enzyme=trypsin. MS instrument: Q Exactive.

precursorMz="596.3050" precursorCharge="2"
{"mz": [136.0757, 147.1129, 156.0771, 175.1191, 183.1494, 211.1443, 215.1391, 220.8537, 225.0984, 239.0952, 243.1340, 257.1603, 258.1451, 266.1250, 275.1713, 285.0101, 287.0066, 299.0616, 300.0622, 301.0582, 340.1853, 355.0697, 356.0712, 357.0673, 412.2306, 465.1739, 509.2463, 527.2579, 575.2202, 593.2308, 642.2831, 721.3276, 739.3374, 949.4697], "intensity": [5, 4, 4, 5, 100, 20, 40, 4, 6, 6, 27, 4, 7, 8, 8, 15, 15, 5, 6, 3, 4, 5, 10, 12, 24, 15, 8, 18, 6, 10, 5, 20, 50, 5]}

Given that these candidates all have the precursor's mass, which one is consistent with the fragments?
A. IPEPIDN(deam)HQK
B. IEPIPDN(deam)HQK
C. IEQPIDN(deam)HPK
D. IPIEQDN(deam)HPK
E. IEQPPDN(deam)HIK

Answer: B, IEPIPDN(deam)HQK.

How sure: almost certain
Assignments: 183.1494 int(PI-CO), 739.3374 y6, 215.1391 a2, 243.1340 b2, 412.2306 y3, 211.1443 int(PI), 721.3276 y6-H2O, 527.2579 y4, 465.1739 int(PDN(deam)H), 593.2308 int(PDN(deam)HQ), 275.1713 y2, 509.2463 y4-H2O, 266.1250 int(HQ), 258.1451 y2-NH3, 949.4697 y8, 642.2831 y5, 340.1853 b3, 147.1129 y1, 257.1603 y2-H2O